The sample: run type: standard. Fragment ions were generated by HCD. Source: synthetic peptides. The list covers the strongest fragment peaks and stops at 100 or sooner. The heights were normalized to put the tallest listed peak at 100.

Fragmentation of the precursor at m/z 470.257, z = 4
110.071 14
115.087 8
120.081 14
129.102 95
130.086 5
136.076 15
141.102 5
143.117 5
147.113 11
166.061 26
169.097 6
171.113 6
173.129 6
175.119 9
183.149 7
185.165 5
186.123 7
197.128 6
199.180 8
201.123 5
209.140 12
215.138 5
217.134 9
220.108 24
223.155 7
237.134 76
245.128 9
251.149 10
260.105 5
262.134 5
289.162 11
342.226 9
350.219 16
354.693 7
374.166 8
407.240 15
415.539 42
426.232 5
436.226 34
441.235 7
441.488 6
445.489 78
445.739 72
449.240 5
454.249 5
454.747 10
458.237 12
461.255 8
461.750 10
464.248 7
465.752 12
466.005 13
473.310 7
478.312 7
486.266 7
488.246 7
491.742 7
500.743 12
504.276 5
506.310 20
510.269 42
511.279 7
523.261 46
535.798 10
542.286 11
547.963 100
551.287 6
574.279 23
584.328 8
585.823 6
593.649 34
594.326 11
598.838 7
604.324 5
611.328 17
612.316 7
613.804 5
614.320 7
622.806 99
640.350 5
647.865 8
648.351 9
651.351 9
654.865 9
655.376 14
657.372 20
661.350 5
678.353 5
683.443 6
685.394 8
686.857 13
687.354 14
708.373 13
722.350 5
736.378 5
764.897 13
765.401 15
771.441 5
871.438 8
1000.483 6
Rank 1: VHIGVKPFEYGKSFNR (0.99)
Modifications: none
Formula: C88H132N24O22
Share of listed intensity explained: 66%
Observed mass: 1876.999 Da
Order not shown by the fragments: none
Explained peaks:
- y14^3+, 547.963
- y10^2+, 622.806
- y15^4+, 445.489
- b2, 237.134
- y15^4+ 13C, 445.739
- y4, 523.261
- y10^3+, 415.539
- y13^3+, 510.269
- y15^3+, 593.649
- y3, 436.226
- y9^2+, 574.279
- b5, 506.310
- b3, 350.219
- y13^2+ 13C, 765.401
- imm(Y), 136.076
- b4, 407.240
- imm(F), 120.081
- imm(H), 110.071
- y11^2+ 13C, 687.354
- y6, 708.373
- y11^2+, 686.857
- p-18^4+ 13C, 466.005
- y13^2+, 764.897
- y8^2+, 500.743
- y11^3+, 458.237
- p-18^4+, 465.752
- a2, 209.140
- y2, 289.162
- internal HI, 251.149
- y5, 651.351
- y1, 175.119
- internal PF-28, 217.134
- internal PF, 245.128
- y7, 871.438
- y6^2+, 354.693
- internal HI-28, 223.155
- a5, 478.312
- y8-18^2+, 491.742
- internal GK, 186.123
- b10^2+, 585.823
- y8, 1000.483
- internal IG, 171.113
- internal IG-28, 143.117
- y4^2+, 262.134
- internal PFEYGK, 722.350
- y10-18^2+, 613.804